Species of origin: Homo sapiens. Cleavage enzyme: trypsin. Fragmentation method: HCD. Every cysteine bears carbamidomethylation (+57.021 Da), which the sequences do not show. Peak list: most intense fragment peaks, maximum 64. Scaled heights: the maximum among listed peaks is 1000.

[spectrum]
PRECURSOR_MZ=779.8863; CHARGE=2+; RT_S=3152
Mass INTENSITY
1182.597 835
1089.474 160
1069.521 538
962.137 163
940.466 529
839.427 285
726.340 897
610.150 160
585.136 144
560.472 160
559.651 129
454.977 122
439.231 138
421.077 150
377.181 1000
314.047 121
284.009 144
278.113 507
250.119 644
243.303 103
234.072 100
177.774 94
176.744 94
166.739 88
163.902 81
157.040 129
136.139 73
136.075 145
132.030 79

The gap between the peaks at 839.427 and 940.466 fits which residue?
The gap equals 101.039 and corresponds to threonine (T), which has a residue mass of 101.048.

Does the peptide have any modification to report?
Yes. To report: deamidation on Q5.

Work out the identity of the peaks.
{"439.231": "y3 +TYR", "726.340": "y6 +GTE", "839.427": "y7 +L", "940.466": "y8 +T", "1069.521": "y9 +Q(+0.98)", "1182.597": "y10 +L", "278.113": "b2 +NY", "377.181": "b3 +V", "250.119": "a2", "136.075": "immonium Y"}

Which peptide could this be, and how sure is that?
NYVLQ(+0.98)TLGTETYR - near certain